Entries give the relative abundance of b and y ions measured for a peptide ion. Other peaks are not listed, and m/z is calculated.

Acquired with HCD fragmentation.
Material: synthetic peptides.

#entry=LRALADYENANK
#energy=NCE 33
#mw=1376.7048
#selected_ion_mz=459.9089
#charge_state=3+
mass & int & Annotation \\
147.11 & 64 & y1 \\
223.62 & 2 & y4++ \\
227.66 & 9 & b4++ \\
261.16 & 171 & y2 \\
263.18 & 14 & b5++ \\
270.19 & 60 & b2 \\
320.69 & 23 & b6++ \\
332.19 & 122 & y3 \\
341.23 & 93 & b3 \\
369.67 & 18 & y6++ \\
402.22 & 3 & b7++ \\
446.24 & 315 & y4 \\
454.31 & 296 & b4 \\
525.35 & 235 & b5 \\
575.28 & 255 & y5 \\
640.38 & 1000 & b6 \\
738.34 & 79 & y6 \\
803.44 & 142 & b7 \\
853.37 & 35 & y7 \\
924.41 & 4 & y8 \\
932.48 & 34 & b8 \\
//

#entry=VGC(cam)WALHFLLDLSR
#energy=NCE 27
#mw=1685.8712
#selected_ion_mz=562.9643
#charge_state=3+
mass & int & Annotation \\
157.10 & 115 & b2 \\
175.12 & 76 & y1 \\
317.13 & 63 & b3 \\
375.24 & 90 & y3 \\
412.70 & 91 & b7++ \\
490.26 & 115 & y4 \\
500.78 & 125 & y8++ \\
592.84 & 272 & y10++ \\
603.35 & 231 & y5 \\
685.88 & 458 & y11++ \\
716.43 & 118 & y6 \\
765.90 & 380 & y12++ \\
794.41 & 1000 & y13++ \\
863.50 & 158 & y7 \\
1000.56 & 84 & y8 \\
//

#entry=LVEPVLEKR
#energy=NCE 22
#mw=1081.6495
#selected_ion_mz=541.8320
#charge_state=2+
mass & int & Annotation \\
175.12 & 32 & y1 \\
213.16 & 583 & b2 \\
303.21 & 135 & y2 \\
342.20 & 370 & b3 \\
371.23 & 302 & y6++ \\
432.26 & 27 & y3 \\
435.76 & 624 & y7++ \\
439.26 & 29 & b4 \\
485.29 & 107 & y8++ \\
538.32 & 17 & b5 \\
545.34 & 40 & y4 \\
644.41 & 31 & y5 \\
651.41 & 12 & b6 \\
741.46 & 1000 & y6 \\
780.45 & 69 & b7 \\
870.50 & 533 & y7 \\
969.57 & 29 & y8 \\
//

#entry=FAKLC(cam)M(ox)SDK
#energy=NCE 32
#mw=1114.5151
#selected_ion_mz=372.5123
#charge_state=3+
mass & int & Annotation \\
147.11 & 789 & y1 \\
219.11 & 127 & b2 \\
262.14 & 333 & y2 \\
328.62 & 29 & y5++ \\
347.21 & 30 & b3 \\
349.17 & 550 & y3 \\
449.21 & 491 & y7++ \\
460.29 & 67 & b4 \\
484.73 & 364 & y8++ \\
496.21 & 296 & y4 \\
656.24 & 585 & y5 \\
769.32 & 1000 & y6 \\
897.42 & 18 & y7 \\
//

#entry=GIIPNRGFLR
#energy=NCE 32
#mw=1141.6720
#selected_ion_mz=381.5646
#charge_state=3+
mass & int & Annotation \\
171.11 & 69 & b2 \\
175.12 & 151 & y1 \\
284.20 & 4 & b3 \\
288.20 & 12 & y2 \\
324.70 & 18 & y5++ \\
381.72 & 64 & y6++ \\
430.25 & 1000 & y7++ \\
435.27 & 9 & y3 \\
486.79 & 410 & y8++ \\
492.29 & 80 & y4 \\
762.44 & 3 & y6 \\
859.49 & 4 & y7 \\
//

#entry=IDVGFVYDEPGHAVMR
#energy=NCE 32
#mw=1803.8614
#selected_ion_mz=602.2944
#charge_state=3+
mass & int & Annotation \\
175.12 & 156 & y1 \\
229.12 & 569 & b2 \\
306.16 & 72 & y2 \\
307.17 & 34 & y5++ \\
328.19 & 64 & b3 \\
384.20 & 266 & y7++ \\
385.21 & 58 & b4 \\
405.23 & 87 & y3 \\
448.72 & 27 & y8++ \\
476.26 & 122 & y4 \\
506.24 & 89 & y9++ \\
532.28 & 22 & b5 \\
587.77 & 343 & y10++ \\
613.32 & 67 & y5 \\
637.30 & 238 & y11++ \\
670.35 & 105 & y6 \\
710.84 & 25 & y12++ \\
739.35 & 183 & y13++ \\
767.40 & 1000 & y7 \\
788.88 & 78 & y14++ \\
846.40 & 33 & y15++ \\
896.44 & 307 & y8 \\
1011.47 & 407 & y9 \\
1174.53 & 420 & y10 \\
1273.60 & 94 & y11 \\
//

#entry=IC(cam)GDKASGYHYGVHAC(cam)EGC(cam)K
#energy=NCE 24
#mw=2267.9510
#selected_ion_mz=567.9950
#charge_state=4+
mass & int & Annotation \\
147.11 & 72 & y1 \\
274.12 & 167 & b2 \\
362.64 & 59 & y6++ \\
364.16 & 39 & y3 \\
439.85 & 89 & y11+++ \\
515.90 & 93 & b14+++ \\
539.58 & 56 & b15+++ \\
545.24 & 131 & b10++ \\
565.90 & 46 & y15+++ \\
590.75 & 173 & y10++ \\
608.60 & 43 & y16+++ \\
646.95 & 39 & y17+++ \\
653.24 & 70 & y5 \\
655.29 & 39 & b12++ \\
659.28 & 65 & y11++ \\
665.95 & 819 & y18+++ \\
719.30 & 1000 & y19+++ \\
724.28 & 102 & y6 \\
773.35 & 102 & b14++ \\
848.35 & 57 & y15++ \\
952.42 & 41 & b9 \\
//

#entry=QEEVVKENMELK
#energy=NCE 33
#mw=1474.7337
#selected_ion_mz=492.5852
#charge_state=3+
mass & int & Annotation \\
147.11 & 792 & y1 \\
258.11 & 104 & b2 \\
260.20 & 952 & y2 \\
260.64 & 21 & y4++ \\
387.15 & 62 & b3 \\
389.24 & 145 & y3 \\
446.23 & 1000 & y7++ \\
486.22 & 69 & b4 \\
495.77 & 789 & y8++ \\
520.28 & 217 & y4 \\
544.26 & 15 & b9++ \\
545.30 & 350 & y9++ \\
608.78 & 18 & b10++ \\
609.82 & 350 & y10++ \\
634.32 & 386 & y5 \\
665.32 & 131 & b11++ \\
674.34 & 85 & y11++ \\
763.37 & 989 & y6 \\
891.46 & 549 & y7 \\
990.53 & 194 & y8 \\
1089.60 & 19 & y9 \\
//

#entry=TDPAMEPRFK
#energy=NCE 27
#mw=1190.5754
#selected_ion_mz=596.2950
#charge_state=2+
mass & int & Annotation \\
147.11 & 6 & y1 \\
217.08 & 47 & b2 \\
314.13 & 14 & b3 \\
385.17 & 21 & b4 \\
439.73 & 15 & y7++ \\
488.26 & 1000 & y8++ \\
516.21 & 6 & b5 \\
545.77 & 30 & y9++ \\
547.34 & 93 & y4 \\
645.25 & 21 & b6 \\
676.38 & 62 & y5 \\
807.42 & 98 & y6 \\
878.46 & 57 & y7 \\
975.51 & 104 & y8 \\
//

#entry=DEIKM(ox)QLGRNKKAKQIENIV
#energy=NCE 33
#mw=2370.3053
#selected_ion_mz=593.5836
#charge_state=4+
mass & int & Annotation \\
118.09 & 397 & y1 \\
231.17 & 76 & y2 \\
245.08 & 323 & b2 \\
358.16 & 42 & b3 \\
486.26 & 15 & b4 \\
486.60 & 20 & b12+++ \\
544.28 & 33 & b9++ \\
552.98 & 22 & b14+++ \\
595.66 & 99 & b15+++ \\
629.36 & 32 & y16+++ \\
633.36 & 308 & b16+++ \\
665.35 & 88 & b11++ \\
672.06 & 25 & y17+++ \\
676.37 & 253 & b17+++ \\
714.39 & 1000 & b18+++ \\
715.40 & 161 & y6 \\
729.40 & 36 & b12++ \\
752.08 & 185 & b19+++ \\
764.92 & 30 & b13++ \\
828.96 & 62 & b14++ \\
892.99 & 113 & b15++ \\
949.54 & 58 & b16++ \\
1071.08 & 35 & b18++ \\
//

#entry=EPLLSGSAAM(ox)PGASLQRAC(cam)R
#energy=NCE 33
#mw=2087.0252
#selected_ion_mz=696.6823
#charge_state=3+
mass & int & Annotation \\
175.12 & 64 & y1 \\
227.10 & 60 & b2 \\
340.19 & 58 & b3 \\
406.19 & 17 & y3 \\
445.73 & 19 & y7++ \\
453.27 & 23 & b4 \\
540.30 & 15 & b5 \\
558.29 & 233 & y10++ \\
631.81 & 49 & y11++ \\
667.33 & 110 & y12++ \\
702.85 & 106 & y13++ \\
746.36 & 153 & y14++ \\
774.87 & 537 & y15++ \\
818.39 & 1000 & y16++ \\
874.93 & 242 & y17++ \\
931.47 & 75 & y18++ \\
1115.57 & 40 & y10 \\
//

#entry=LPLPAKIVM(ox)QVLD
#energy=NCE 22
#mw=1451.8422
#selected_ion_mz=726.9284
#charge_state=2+
mass & int & Annotation \\
211.14 & 93 & b2 \\
247.13 & 120 & y2 \\
324.23 & 202 & b3 \\
346.20 & 32 & y3 \\
474.26 & 31 & y4 \\
492.32 & 27 & b5 \\
554.33 & 166 & b10++ \\
565.32 & 41 & y10++ \\
603.87 & 1000 & b11++ \\
620.41 & 6 & b6 \\
621.29 & 29 & y5 \\
621.86 & 35 & y11++ \\
660.41 & 854 & b12++ \\
670.39 & 41 & y12++ \\
720.36 & 18 & y6 \\
733.50 & 20 & b7 \\
832.57 & 40 & b8 \\
961.54 & 8 & y8 \\
979.60 & 38 & b9 \\
1107.66 & 35 & b10 \\
1129.63 & 159 & y10 \\
1206.73 & 84 & b11 \\
1242.71 & 20 & y11 \\
//

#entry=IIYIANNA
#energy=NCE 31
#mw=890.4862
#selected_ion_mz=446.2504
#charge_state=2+
mass & int & Annotation \\
204.10 & 173 & y2 \\
227.18 & 865 & b2 \\
318.14 & 59 & y3 \\
389.18 & 48 & y4 \\
390.24 & 1000 & b3 \\
503.32 & 186 & b4 \\
574.36 & 61 & b5 \\
//